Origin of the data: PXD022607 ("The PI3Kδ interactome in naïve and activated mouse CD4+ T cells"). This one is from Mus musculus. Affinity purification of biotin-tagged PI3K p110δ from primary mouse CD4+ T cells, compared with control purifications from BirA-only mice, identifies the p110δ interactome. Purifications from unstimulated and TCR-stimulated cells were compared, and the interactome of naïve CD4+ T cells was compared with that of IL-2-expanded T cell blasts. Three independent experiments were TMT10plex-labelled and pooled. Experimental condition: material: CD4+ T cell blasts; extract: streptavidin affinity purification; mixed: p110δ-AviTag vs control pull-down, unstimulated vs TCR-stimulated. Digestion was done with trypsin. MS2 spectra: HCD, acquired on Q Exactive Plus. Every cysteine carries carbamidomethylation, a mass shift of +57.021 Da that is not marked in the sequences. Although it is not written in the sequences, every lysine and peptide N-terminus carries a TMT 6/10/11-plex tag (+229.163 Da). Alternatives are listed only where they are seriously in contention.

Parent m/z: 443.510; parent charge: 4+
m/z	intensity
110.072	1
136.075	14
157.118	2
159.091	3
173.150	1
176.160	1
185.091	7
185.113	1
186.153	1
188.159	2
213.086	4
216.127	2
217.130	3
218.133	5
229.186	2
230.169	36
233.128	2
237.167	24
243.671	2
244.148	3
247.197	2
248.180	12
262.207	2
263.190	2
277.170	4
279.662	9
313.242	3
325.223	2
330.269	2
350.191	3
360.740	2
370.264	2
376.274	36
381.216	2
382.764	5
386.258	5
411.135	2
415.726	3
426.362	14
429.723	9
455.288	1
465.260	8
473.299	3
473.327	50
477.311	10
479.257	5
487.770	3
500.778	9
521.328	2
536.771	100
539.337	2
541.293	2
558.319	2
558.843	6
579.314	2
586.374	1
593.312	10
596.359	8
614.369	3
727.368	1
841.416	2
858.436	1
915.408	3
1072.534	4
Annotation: 159.091 [imm(W)]; 230.169 [whole tag]; 237.167 [y2++]; 279.662 [b3++]; 376.274 [y1]; 429.723 [b5++]; 473.327 [y2]; 479.257 [b6++]; 536.771 [b7++]; 541.293 [b3-NH3]; 558.319 [b3]; 593.312 [b8++]; 727.368 [b4-NH3]; 841.416 [b5-NH3]; 858.436 [b5]; 1072.534 [b7]
Interpretation: GRDWNVDLIPK
Probability correct: 99%
Formula: C75[13C]8H133N19[15N]2O21
Explained intensity: 62%
Cleavages seen: 7 of 10
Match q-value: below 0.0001
Order taken from the database: G1-D3, W4-N5